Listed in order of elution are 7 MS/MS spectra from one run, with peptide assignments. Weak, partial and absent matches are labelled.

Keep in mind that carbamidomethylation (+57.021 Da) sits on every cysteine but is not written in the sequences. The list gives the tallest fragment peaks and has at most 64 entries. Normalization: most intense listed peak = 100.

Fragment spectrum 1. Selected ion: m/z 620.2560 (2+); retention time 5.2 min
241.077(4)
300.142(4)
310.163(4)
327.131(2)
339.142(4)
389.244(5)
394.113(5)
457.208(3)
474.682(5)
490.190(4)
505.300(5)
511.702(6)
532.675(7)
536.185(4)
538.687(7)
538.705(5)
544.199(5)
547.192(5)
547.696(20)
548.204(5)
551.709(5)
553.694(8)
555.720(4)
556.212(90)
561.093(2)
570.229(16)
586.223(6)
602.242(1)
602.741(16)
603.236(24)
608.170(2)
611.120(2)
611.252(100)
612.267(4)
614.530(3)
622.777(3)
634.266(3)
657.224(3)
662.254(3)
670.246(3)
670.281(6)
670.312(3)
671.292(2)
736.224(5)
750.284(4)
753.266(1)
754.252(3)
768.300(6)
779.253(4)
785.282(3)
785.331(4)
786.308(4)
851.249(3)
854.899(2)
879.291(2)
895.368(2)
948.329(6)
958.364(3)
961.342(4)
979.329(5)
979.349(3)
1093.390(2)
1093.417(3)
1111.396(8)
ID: YYQDQDKNK, carrying a potassium ion in place of a proton (+37.956 Da) at an undetermined site (45%)
Ion assignments:
241.077(4) [?]
300.142(4) [?]
310.163(4) [?]
327.131(2) [b2+]
339.142(4) [?]
389.244(5) [y3+]
394.113(5) [?]
457.208(3) [?]
474.682(5) [?]
490.190(4) [b7++]
505.300(5) [?]
511.702(6) [?]
532.675(7) [?]
536.185(4) [?]
538.687(7) [b8-NH3++]
538.705(5) [?]
544.199(5) [?]
547.192(5) [b8++]
547.696(20) [?]
548.204(5) [?]
551.709(5) [?]
553.694(8) [?]
555.720(4) [?]
556.212(90) [?]
561.093(2) [?]
570.229(16) [?]
586.223(6) [?]
602.242(1) [?]
602.741(16) [?]
603.236(24) [?]
608.170(2) [b4+]
611.120(2) [?]
611.252(100) [parent-H2O++]
612.267(4) [?]
614.530(3) [?]
622.777(3) [?]
634.266(3) [?]
657.224(3) [?]
662.254(3) [?]
670.246(3) [?]
670.281(6) [?]
670.312(3) [?]
671.292(2) [?]
736.224(5) [b5+]
750.284(4) [?]
753.266(1) [?]
754.252(3) [?]
768.300(6) [y6-NH3+]
779.253(4) [?]
785.282(3) [?]
785.331(4) [y6+]
786.308(4) [?]
851.249(3) [b6+]
854.899(2) [?]
879.291(2) [?]
895.368(2) [y7-H2O+]
948.329(6) [?]
958.364(3) [?]
961.342(4) [b7-H2O+]
979.329(5) [?]
979.349(3) [b7+]
1093.390(2) [b8+]
1093.417(3) [?]
1111.396(8) [?]

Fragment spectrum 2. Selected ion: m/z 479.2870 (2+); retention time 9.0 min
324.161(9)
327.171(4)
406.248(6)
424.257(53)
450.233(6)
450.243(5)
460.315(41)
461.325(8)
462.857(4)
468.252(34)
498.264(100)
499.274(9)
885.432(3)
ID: unknown

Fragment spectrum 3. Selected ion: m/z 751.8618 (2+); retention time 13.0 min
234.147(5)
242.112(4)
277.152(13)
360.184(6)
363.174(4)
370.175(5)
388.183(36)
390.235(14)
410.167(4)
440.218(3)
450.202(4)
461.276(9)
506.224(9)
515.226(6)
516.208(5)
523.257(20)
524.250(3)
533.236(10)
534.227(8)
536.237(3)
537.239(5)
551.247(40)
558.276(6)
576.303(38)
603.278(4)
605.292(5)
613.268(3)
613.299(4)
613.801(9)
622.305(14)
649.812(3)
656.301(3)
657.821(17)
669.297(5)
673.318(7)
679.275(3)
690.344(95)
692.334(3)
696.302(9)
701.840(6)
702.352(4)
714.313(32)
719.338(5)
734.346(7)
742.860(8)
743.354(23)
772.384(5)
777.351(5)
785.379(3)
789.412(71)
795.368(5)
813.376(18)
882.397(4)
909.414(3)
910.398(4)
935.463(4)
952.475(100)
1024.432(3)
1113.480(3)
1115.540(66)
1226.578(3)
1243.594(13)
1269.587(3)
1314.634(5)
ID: TSAQYYVNN(deam)AGVSK (98%)
Cleavages seen: 10 of 13
Order not fixed by the main ion series: T1-S2, G11-V12, S13-K14
Ion assignments:
234.147(5) [y2+]
242.112(4) [b3-H2O+]
277.152(13) [?]
360.184(6) [?]
363.174(4) [?]
370.175(5) [b4-H2O+]
388.183(36) [b4+]
390.235(14) [y4+]
410.167(4) [?]
440.218(3) [?]
450.202(4) [int(SAQY)]
461.276(9) [y5+]
506.224(9) [?]
515.226(6) [?]
516.208(5) [?]
523.257(20) [?]
524.250(3) [?]
533.236(10) [b5-H2O+]
534.227(8) [b5-NH3+]
536.237(3) [?]
537.239(5) [?]
551.247(40) [b5+]
558.276(6) [y10++]
576.303(38) [y6+]
603.278(4) [?]
605.292(5) [?]
613.268(3) [?]
613.299(4) [y11-H2O++]
613.801(9) [?]
622.305(14) [y11++]
649.812(3) [?]
656.301(3) [?]
657.821(17) [y12++]
669.297(5) [?]
673.318(7) [y7-NH3+]
679.275(3) [?]
690.344(95) [y7+]
692.334(3) [y13-H2O++]
696.302(9) [b6-H2O+]
701.840(6) [?]
702.352(4) [?]
714.313(32) [b6+]
719.338(5) [?]
734.346(7) [?]
742.860(8) [parent-H2O++]
743.354(23) [parent-NH3++]
772.384(5) [y8-NH3+]
777.351(5) [?]
785.379(3) [a7+]
789.412(71) [y8+]
795.368(5) [b7-H2O+]
813.376(18) [b7+]
882.397(4) [?]
909.414(3) [b8-H2O+]
910.398(4) [b8-NH3+]
935.463(4) [y9-NH3+]
952.475(100) [y9+]
1024.432(3) [b9-H2O+]
1113.480(3) [b10+]
1115.540(66) [y10+]
1226.578(3) [y11-NH3+]
1243.594(13) [y11+]
1269.587(3) [b12+]
1314.634(5) [y12+]

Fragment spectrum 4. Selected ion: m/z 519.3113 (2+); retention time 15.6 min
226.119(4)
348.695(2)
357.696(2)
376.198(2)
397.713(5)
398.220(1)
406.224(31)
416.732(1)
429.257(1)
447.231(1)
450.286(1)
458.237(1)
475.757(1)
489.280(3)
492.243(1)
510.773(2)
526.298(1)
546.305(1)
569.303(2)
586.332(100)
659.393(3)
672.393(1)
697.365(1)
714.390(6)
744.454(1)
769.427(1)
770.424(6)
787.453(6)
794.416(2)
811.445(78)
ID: IIPQPLNSR (99%)
Cleavages seen: 5 of 8
Order not fixed by the main ion series: N7-R9
Ion assignments:
226.119(4) [int(PQ)]
348.695(2) [y6-H2O++]
357.696(2) [y6++]
376.198(2) [y3+]
397.713(5) [y7-NH3++]
398.220(1) [?]
406.224(31) [y7++]
416.732(1) [?]
429.257(1) [?]
447.231(1) [?]
450.286(1) [?]
458.237(1) [?]
475.757(1) [?]
489.280(3) [y4+]
492.243(1) [?]
510.773(2) [?]
526.298(1) [?]
546.305(1) [?]
569.303(2) [y5-NH3+]
586.332(100) [y5+]
659.393(3) [?]
672.393(1) [?]
697.365(1) [y6-NH3+]
714.390(6) [y6+]
744.454(1) [?]
769.427(1) [?]
770.424(6) [?]
787.453(6) [?]
794.416(2) [y7-NH3+]
811.445(78) [y7+]

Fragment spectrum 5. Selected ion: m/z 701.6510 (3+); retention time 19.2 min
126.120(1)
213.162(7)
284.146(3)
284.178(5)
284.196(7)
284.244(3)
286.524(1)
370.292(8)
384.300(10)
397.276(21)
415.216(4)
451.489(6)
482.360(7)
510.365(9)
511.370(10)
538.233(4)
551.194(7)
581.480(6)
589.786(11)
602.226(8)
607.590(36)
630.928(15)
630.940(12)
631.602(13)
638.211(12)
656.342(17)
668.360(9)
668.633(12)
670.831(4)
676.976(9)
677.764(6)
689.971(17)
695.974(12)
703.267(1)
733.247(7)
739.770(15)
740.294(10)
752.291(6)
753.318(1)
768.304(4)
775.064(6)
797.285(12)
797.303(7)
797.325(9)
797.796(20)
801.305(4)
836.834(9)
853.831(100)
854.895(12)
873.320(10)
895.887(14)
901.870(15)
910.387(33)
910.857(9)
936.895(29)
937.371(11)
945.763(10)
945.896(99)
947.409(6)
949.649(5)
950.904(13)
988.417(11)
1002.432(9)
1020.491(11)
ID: unknown

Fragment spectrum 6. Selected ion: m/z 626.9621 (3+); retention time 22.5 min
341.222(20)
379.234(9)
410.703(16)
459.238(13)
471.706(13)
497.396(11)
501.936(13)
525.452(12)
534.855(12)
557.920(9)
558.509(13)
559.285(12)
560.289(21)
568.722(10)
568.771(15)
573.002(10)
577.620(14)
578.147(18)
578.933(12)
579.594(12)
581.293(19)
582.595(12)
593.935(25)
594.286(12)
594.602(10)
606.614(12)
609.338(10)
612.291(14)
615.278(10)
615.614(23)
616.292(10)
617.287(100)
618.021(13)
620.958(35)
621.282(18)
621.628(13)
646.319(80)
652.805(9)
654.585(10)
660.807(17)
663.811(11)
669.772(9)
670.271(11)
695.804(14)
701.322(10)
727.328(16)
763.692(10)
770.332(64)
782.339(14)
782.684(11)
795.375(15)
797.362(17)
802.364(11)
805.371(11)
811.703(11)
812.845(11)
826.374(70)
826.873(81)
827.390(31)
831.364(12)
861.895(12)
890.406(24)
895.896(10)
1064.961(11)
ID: VQLSIWPGGAADSPEGTR plus a calcium ion in place of two protons (+37.947 Da), site not determined (40%)
Ion assignments:
341.222(20) [b3+]
379.234(9) [?]
410.703(16) [?]
459.238(13) [?]
471.706(13) [?]
497.396(11) [?]
501.936(13) [?]
525.452(12) [?]
534.855(12) [?]
557.920(9) [?]
558.509(13) [?]
559.285(12) [y5+]
560.289(21) [?]
568.722(10) [?]
568.771(15) [?]
573.002(10) [?]
577.620(14) [?]
578.147(18) [?]
578.933(12) [?]
579.594(12) [?]
581.293(19) [?]
582.595(12) [?]
593.935(25) [?]
594.286(12) [?]
594.602(10) [?]
606.614(12) [?]
609.338(10) [?]
612.291(14) [?]
615.278(10) [?]
615.614(23) [?]
616.292(10) [?]
617.287(100) [?]
618.021(13) [?]
620.958(35) [parent-H2O+++]
621.282(18) [parent-NH3+++]
621.628(13) [?]
646.319(80) [y6+]
652.805(9) [?]
654.585(10) [?]
660.807(17) [?]
663.811(11) [?]
669.772(9) [y13++]
670.271(11) [y13++ M+1]
695.804(14) [?]
701.322(10) [?]
727.328(16) [?]
763.692(10) [?]
770.332(64) [?]
782.339(14) [?]
782.684(11) [?]
795.375(15) [?]
797.362(17) [?]
802.364(11) [?]
805.371(11) [?]
811.703(11) [?]
812.845(11) [?]
826.374(70) [y16++]
826.873(81) [y16++ M+1]
827.390(31) [?]
831.364(12) [?]
861.895(12) [?]
890.406(24) [y17++]
895.896(10) [?]
1064.961(11) [?]

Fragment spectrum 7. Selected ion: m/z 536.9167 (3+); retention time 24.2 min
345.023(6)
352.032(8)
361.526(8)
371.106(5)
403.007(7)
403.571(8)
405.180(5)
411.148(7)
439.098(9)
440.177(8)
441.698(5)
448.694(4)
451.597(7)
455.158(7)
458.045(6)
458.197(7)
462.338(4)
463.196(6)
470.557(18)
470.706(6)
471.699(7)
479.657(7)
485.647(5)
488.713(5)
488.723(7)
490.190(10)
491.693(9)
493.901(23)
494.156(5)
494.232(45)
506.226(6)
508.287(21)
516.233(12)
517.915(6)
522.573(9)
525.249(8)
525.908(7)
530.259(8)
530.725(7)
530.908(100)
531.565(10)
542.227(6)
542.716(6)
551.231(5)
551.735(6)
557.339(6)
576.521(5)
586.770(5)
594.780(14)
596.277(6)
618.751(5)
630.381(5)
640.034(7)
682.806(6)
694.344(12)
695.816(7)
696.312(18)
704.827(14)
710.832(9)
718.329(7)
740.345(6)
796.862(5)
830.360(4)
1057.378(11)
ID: EAGYEITLADLYGR plus a potassium ion in place of a proton (+37.956 Da), site not determined (40%)
Ion assignments:
345.023(6) [?]
352.032(8) [?]
361.526(8) [?]
371.106(5) [?]
403.007(7) [?]
403.571(8) [?]
405.180(5) [?]
411.148(7) [?]
439.098(9) [?]
440.177(8) [?]
441.698(5) [?]
448.694(4) [?]
451.597(7) [?]
455.158(7) [?]
458.045(6) [?]
458.197(7) [?]
462.338(4) [?]
463.196(6) [?]
470.557(18) [?]
470.706(6) [?]
471.699(7) [?]
479.657(7) [?]
485.647(5) [?]
488.713(5) [?]
488.723(7) [?]
490.190(10) [?]
491.693(9) [?]
493.901(23) [y13+++]
494.156(5) [?]
494.232(45) [?]
506.226(6) [?]
508.287(21) [y4+]
516.233(12) [?]
517.915(6) [?]
522.573(9) [?]
525.249(8) [?]
525.908(7) [?]
530.259(8) [?]
530.725(7) [?]
530.908(100) [parent-H2O+++]
531.565(10) [?]
542.227(6) [?]
542.716(6) [?]
551.231(5) [?]
551.735(6) [?]
557.339(6) [?]
576.521(5) [?]
586.770(5) [?]
594.780(14) [y10++]
596.277(6) [?]
618.751(5) [?]
630.381(5) [?]
640.034(7) [?]
682.806(6) [?]
694.344(12) [y6+]
695.816(7) [y12-H2O++]
696.312(18) [y12-NH3++]
704.827(14) [y12++]
710.832(9) [?]
718.329(7) [?]
740.345(6) [y13++]
796.862(5) [?]
830.360(4) [?]
1057.378(11) [?]

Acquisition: The study's record names Pichia kudriavzevii and Pichia kluyveri. The study examines the physiological strategies by which native Pichia yeasts antagonise the grey mould fungus Botrytis cinerea. Proteomes of Pichia kluyveri and Pichia kudriavzevii grown in mono-culture were profiled by label-free proteomics; only one run per species is deposited here. Tryptic peptides (200 ng) separated on nanoElute C18 column with 20-min gradient; timsTOF Pro 2, DDA-PASEF, m/z 100–1700, label-free; identification with PEAKS. Experimental condition: material: cells from culture; treatment: mono-culture. Proteins were proteolysed with trypsin. These spectra were measured on timsTOF Pro.